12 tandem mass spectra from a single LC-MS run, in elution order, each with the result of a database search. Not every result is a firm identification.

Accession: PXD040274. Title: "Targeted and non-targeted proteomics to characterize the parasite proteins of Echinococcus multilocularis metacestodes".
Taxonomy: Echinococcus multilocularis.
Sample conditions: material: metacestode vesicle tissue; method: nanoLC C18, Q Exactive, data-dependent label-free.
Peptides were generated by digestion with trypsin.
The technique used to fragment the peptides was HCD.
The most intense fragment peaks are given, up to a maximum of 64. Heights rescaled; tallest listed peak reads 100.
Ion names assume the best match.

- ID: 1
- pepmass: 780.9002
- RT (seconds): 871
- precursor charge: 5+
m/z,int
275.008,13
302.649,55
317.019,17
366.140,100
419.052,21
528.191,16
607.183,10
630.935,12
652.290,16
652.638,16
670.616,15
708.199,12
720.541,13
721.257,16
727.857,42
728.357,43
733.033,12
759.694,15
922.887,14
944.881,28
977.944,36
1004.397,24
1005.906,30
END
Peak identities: -
ID: no confident match

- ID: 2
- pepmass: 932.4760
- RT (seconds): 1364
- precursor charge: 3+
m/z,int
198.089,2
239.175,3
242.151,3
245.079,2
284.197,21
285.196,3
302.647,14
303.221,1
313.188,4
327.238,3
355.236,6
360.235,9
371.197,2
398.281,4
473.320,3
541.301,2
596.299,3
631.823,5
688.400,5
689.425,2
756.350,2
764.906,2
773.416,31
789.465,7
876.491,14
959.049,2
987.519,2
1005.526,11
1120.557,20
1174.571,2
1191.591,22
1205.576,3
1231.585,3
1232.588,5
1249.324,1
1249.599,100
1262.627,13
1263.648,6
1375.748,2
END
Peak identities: -
ID: unidentified

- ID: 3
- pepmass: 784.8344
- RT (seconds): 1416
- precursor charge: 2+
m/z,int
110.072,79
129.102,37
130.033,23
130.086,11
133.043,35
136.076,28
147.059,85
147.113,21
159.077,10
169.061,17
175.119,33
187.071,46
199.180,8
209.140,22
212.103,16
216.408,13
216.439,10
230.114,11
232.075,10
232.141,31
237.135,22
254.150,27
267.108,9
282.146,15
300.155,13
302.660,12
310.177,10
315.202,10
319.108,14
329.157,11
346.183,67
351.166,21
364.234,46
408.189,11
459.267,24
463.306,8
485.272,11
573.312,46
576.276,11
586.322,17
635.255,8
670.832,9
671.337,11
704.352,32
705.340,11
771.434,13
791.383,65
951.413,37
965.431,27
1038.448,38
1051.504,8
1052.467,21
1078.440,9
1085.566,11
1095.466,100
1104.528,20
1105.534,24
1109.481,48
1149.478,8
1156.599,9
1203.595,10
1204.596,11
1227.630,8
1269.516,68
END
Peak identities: -
ID: no peptide assigned
A peptide near this m/z would explain some peaks: LLHVSQAIEHEYK (2+), giving 147.113: y1; 310.177: y2; 364.234: b3; 463.306: b4; 576.276: y4; 1104.528: y9; 1203.595: y10

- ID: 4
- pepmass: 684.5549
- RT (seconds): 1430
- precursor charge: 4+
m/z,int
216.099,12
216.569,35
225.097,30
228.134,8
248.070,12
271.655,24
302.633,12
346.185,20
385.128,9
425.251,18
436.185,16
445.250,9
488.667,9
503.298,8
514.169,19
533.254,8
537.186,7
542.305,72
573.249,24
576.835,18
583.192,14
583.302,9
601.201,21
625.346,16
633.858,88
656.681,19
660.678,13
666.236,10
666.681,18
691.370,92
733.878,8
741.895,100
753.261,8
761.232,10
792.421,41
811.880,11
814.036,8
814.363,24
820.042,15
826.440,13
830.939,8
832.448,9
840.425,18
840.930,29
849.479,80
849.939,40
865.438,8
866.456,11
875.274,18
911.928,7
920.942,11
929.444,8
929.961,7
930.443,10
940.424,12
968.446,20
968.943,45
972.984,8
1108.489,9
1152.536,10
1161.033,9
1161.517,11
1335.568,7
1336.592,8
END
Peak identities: -
ID: unassigned

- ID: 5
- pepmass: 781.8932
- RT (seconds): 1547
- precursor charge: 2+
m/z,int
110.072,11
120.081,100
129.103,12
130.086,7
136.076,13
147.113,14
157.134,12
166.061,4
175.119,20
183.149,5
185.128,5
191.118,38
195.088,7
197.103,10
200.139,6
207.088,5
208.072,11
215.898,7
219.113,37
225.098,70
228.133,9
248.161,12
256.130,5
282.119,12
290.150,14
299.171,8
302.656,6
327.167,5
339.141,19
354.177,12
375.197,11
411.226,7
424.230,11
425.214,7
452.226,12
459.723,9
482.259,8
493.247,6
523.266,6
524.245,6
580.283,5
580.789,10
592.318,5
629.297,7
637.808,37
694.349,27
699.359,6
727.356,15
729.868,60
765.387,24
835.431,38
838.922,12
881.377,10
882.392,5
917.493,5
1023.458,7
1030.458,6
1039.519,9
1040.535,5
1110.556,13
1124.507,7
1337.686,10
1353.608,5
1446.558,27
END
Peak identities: -
ID: no peptide assigned
A peptide near this m/z would explain some peaks: SHGGIAGFPGAQAYTK (2+), giving 147.113: y1; 225.098: b2; 248.161: y2; 282.119: b3; 339.141: b4; 411.226: y3; 452.226: b5; 482.259: y4; 523.266: b6; 580.283: b7; 727.356: b8; 835.431: y8; 1039.519: y10; 1110.556: y11; 1337.686: y14

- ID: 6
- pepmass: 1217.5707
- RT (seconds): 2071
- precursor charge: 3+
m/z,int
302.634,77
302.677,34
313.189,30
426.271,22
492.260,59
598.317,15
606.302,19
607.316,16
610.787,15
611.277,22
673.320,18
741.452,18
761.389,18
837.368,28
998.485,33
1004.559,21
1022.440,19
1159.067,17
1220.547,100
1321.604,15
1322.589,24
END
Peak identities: -
ID: unidentified

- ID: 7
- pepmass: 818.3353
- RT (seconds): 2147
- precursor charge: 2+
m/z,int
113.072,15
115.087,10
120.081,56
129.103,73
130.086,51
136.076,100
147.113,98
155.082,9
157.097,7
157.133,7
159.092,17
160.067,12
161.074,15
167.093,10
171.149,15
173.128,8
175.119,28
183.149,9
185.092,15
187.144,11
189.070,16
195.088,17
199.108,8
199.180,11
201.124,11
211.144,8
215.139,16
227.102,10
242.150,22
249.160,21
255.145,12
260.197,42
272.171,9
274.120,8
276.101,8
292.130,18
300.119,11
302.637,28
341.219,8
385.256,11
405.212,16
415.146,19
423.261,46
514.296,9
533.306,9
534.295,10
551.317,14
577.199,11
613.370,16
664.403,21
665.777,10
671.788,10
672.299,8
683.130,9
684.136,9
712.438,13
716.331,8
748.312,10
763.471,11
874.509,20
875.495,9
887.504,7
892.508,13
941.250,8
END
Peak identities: -
ID: no peptide assigned

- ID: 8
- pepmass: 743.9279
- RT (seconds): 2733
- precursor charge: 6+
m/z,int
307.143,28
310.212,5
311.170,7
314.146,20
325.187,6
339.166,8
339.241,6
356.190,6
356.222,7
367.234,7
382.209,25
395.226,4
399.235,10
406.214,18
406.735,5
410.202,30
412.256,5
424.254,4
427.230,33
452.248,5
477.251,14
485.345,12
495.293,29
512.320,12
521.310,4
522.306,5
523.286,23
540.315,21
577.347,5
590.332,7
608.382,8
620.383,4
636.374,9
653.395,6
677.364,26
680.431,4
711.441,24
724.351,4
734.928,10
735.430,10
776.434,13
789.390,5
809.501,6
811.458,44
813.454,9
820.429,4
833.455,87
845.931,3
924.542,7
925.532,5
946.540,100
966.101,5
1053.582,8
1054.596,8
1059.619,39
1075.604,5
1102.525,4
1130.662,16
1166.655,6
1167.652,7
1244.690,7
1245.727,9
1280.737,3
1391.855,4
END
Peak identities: -
ID: unknown
A peptide near this m/z would explain some peaks: LGANAILGVSLAVC[Carbamidomethyl]K (2+), giving 307.143: y2; 406.214: y3; 427.230: b5; 477.251: y4; 540.315: b6; 590.332: y5; 653.395: b7; 677.364: y6; 776.434: y7; 833.455: y8; 946.540: y9; 1059.619: y10; 1130.662: y11

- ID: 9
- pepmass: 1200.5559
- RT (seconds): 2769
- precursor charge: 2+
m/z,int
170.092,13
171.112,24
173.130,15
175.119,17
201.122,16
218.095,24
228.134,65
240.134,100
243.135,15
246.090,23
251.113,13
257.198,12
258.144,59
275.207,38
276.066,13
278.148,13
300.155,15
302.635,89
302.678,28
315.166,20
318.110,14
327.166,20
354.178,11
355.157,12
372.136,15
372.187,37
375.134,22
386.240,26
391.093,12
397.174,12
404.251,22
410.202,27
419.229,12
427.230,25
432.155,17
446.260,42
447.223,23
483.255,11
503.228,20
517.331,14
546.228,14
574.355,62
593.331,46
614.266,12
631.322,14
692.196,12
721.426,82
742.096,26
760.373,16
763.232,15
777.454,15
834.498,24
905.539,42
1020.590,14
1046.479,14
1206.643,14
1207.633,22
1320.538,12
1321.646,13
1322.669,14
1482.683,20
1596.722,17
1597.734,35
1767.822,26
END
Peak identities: -
ID: unassigned

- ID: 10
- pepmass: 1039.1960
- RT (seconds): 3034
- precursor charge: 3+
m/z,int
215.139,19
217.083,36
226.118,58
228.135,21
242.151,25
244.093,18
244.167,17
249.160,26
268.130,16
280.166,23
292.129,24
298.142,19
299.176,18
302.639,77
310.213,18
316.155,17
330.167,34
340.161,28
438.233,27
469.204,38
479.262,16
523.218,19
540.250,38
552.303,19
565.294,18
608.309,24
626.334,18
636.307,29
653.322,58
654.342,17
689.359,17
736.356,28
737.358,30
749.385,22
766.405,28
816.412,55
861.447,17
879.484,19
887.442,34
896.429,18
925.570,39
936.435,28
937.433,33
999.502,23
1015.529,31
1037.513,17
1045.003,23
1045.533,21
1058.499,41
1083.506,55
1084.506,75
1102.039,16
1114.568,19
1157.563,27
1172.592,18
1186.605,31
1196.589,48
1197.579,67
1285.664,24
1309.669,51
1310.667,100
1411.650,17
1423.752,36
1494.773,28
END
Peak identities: -
ID: unidentified

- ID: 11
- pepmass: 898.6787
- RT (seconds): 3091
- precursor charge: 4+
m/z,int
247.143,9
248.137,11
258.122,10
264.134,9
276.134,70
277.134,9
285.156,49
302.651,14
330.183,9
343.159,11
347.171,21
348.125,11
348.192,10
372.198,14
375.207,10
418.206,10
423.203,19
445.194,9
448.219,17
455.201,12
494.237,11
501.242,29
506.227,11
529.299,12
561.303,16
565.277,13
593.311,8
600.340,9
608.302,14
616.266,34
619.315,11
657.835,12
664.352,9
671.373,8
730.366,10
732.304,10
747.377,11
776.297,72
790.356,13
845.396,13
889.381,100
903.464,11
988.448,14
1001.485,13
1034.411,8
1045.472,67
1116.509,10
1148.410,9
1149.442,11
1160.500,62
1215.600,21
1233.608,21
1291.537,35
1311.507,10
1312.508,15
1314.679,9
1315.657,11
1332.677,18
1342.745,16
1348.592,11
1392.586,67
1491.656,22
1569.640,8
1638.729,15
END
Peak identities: -
ID: not identified

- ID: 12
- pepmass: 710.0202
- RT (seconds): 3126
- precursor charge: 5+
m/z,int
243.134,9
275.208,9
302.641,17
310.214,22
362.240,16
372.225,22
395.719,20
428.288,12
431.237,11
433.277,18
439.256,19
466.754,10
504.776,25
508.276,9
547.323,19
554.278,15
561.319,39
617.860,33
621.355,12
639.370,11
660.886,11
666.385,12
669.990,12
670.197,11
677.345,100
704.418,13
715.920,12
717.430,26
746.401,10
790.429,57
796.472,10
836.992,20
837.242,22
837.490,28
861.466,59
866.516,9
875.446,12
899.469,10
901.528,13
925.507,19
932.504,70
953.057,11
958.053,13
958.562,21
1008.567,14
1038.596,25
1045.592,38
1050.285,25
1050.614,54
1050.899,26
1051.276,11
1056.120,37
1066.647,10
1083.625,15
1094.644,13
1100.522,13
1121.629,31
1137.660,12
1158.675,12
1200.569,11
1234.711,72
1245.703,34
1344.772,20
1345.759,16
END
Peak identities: -
ID: unknown